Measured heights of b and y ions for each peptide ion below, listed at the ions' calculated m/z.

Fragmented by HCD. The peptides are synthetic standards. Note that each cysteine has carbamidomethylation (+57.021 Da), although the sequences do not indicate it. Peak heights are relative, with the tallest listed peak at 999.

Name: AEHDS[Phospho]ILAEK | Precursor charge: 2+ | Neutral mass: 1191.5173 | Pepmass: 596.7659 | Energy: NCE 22
| mass | norm. int. | ion |
| --- | --- | --- |
| 496.7261 | 999 | y8²⁺ |
| 347.1925 | 210 | y3 |
| 147.1128 | 160 | y1 |
| 855.3859 | 160 | y7 |
| 1046.4191 | 160 | b9 |
| 846.3394 | 150 | b7 |
| 917.3765 | 150 | b8 |
| 276.1554 | 120 | y2 |
| 338.1459 | 110 | b3 |
| 453.1729 | 110 | b4 |
| 460.2766 | 110 | y4 |
| 740.3590 | 100 | y6 |
| 992.4448 | 90 | y8 |
| 561.2474 | 70 | y9²⁺ |
| 573.3607 | 70 | y5 |
| 201.0870 | 50 | b2 |
| 733.2552 | 30 | b6 |
$$$$

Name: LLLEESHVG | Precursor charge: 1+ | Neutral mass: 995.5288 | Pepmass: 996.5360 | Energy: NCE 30
| mass | norm. int. | ion |
| --- | --- | --- |
| 822.4356 | 999 | b7 |
| 312.1666 | 879 | y3 |
| 921.5040 | 809 | b8 |
| 399.1987 | 559 | y4 |
| 227.1754 | 240 | b2 |
| 685.3767 | 240 | b6 |
| 657.2839 | 210 | y6 |
| 528.2413 | 190 | y5 |
| 770.3679 | 180 | y7 |
| 469.3021 | 150 | b4 |
| 340.2595 | 140 | b3 |
| 883.4520 | 80 | y8 |
| 598.3447 | 70 | b5 |
$$$$

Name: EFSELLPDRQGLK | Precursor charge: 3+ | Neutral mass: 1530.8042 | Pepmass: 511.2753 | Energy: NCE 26
| mass | norm. int. | ion |
| --- | --- | --- |
| 628.3539 | 999 | y11²⁺ |
| 407.2325 | 829 | y7²⁺ |
| 520.3166 | 789 | y9²⁺ |
| 463.7745 | 619 | y8²⁺ |
| 584.8379 | 330 | y10²⁺ |
| 813.4577 | 210 | y7 |
| 701.8881 | 60 | y12²⁺ |
| 277.1183 | 50 | b2 |
| 147.1128 | 40 | y1 |
| 301.1927 | 20 | y5²⁺ |
| 926.5418 | 20 | y8 |
| 716.4050 | 10 | y6 |
$$$$

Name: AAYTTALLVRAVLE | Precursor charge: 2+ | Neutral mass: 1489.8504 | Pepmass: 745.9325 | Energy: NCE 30
| mass | norm. int. | ion |
| --- | --- | --- |
| 983.6248 | 999 | y9 |
| 912.5877 | 649 | y8 |
| 799.5036 | 609 | y7 |
| 1084.6725 | 589 | y10 |
| 686.4196 | 559 | y6 |
| 1185.7201 | 410 | y11 |
| 587.3511 | 380 | y5 |
| 306.1448 | 290 | b3 |
| 1060.6150 | 290 | b10 |
| 530.8111 | 250 | b10²⁺ |
| 407.1925 | 200 | b4 |
| 508.2402 | 150 | b5 |
| 143.0815 | 130 | b2 |
| 692.3614 | 120 | b7 |
| 579.2773 | 110 | b6 |
| 805.4454 | 70 | b8 |
| 1348.7834 | 70 | y12 |
$$$$

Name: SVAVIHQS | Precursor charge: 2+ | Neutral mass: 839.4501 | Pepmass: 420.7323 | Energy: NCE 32
| mass | norm. int. | ion |
| --- | --- | --- |
| 371.1674 | 999 | y3 |
| 187.1077 | 799 | b2 |
| 654.3569 | 629 | y6 |
| 484.2514 | 330 | y4 |
| 258.1448 | 220 | b3 |
| 234.1084 | 160 | y2 |
| 583.3198 | 120 | y5 |
| 106.0499 | 20 | y1 |
$$$$

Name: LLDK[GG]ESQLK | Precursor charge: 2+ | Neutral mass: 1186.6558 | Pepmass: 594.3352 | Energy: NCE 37
| mass | norm. int. | ion |
| --- | --- | --- |
| 961.4949 | 999 | y7 |
| 475.2875 | 699 | y4 |
| 604.3301 | 649 | y5 |
| 846.4680 | 370 | y6 |
| 147.1128 | 340 | y1 |
| 260.1969 | 280 | y2 |
| 227.1754 | 240 | b2 |
| 1074.5790 | 230 | y8 |
| 388.2554 | 120 | y3 |
| 537.7931 | 110 | y8²⁺ |
| 481.2511 | 100 | y7²⁺ |
| 423.7376 | 80 | y6²⁺ |
| 342.2024 | 60 | b3 |
| 928.4734 | 50 | b7 |
| 584.3402 | 30 | b4 |
| 713.3828 | 30 | b5 |
| 800.4149 | 20 | b6 |
$$$$

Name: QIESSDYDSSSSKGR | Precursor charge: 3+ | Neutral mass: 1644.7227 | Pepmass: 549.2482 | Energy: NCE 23
| mass | norm. int. | ion |
| --- | --- | --- |
| 638.2760 | 999 | y12²⁺ |
| 702.7973 | 819 | y13²⁺ |
| 594.7600 | 509 | y11²⁺ |
| 551.2440 | 270 | y10²⁺ |
| 493.7305 | 200 | y9²⁺ |
| 412.1989 | 120 | y8²⁺ |
| 354.6854 | 110 | y7²⁺ |
| 242.1499 | 100 | b2 |
| 759.3394 | 60 | y14²⁺ |
| 708.3635 | 40 | y7 |
| 224.1373 | 20 | y4²⁺ |
| 371.1925 | 20 | b3 |
| 447.2674 | 20 | y4 |
| 534.2994 | 20 | y5 |
| 823.3904 | 20 | y8 |
| 232.1404 | 10 | y2 |
| 621.3315 | 10 | y6 |
$$$$

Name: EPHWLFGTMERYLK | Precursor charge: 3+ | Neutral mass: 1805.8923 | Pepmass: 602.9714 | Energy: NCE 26
| mass | norm. int. | ion |
| --- | --- | --- |
| 722.3763 | 999 | y11²⁺ |
| 629.3367 | 599 | y10²⁺ |
| 790.9058 | 519 | y12²⁺ |
| 147.1128 | 400 | y1 |
| 572.7946 | 320 | y9²⁺ |
| 839.4444 | 200 | y6 |
| 997.5135 | 160 | y8 |
| 290.1843 | 120 | y4²⁺ |
| 499.2604 | 120 | y8²⁺ |
| 708.4039 | 120 | y5 |
| 830.9007 | 120 | b13²⁺ |
| 420.2258 | 80 | y6²⁺ |
| 470.7497 | 80 | y7²⁺ |
| 260.1969 | 40 | y2 |
| 364.1616 | 40 | b3 |
| 940.4921 | 40 | y7 |
| 1144.5819 | 40 | y9 |
$$$$

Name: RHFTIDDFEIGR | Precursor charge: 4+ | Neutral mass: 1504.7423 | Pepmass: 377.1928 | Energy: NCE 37
| mass | norm. int. | ion |
| --- | --- | --- |
| 345.2245 | 999 | y3 |
| 232.1404 | 819 | y2 |
| 542.2834 | 529 | b4 |
| 175.1190 | 519 | y1 |
| 885.4213 | 460 | b7 |
| 294.1673 | 400 | b2 |
| 271.6453 | 300 | b4²⁺ |
| 474.2671 | 270 | y4 |
| 441.2357 | 210 | b3 |
| 770.3944 | 190 | b6 |
| 385.7008 | 140 | b6²⁺ |
| 221.1215 | 110 | b3²⁺ |
| 443.2143 | 90 | b7²⁺ |
| 655.3674 | 70 | b5 |
| 147.5873 | 30 | b2²⁺ |
| 173.1159 | 20 | y3²⁺ |
| 621.3355 | 20 | y5 |
$$$$

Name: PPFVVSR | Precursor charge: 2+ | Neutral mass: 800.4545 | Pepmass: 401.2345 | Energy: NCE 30
| mass | norm. int. | ion |
| --- | --- | --- |
| 704.4090 | 999 | y6 |
| 352.7081 | 719 | y6²⁺ |
| 607.3562 | 589 | y5 |
| 460.2878 | 490 | y4 |
| 361.2194 | 190 | y3 |
| 175.1190 | 80 | y1 |
| 195.1128 | 40 | b2 |
| 262.1510 | 40 | y2 |
| 342.1812 | 20 | b3 |
| 441.2496 | 20 | b4 |
| 540.3181 | 10 | b5 |
$$$$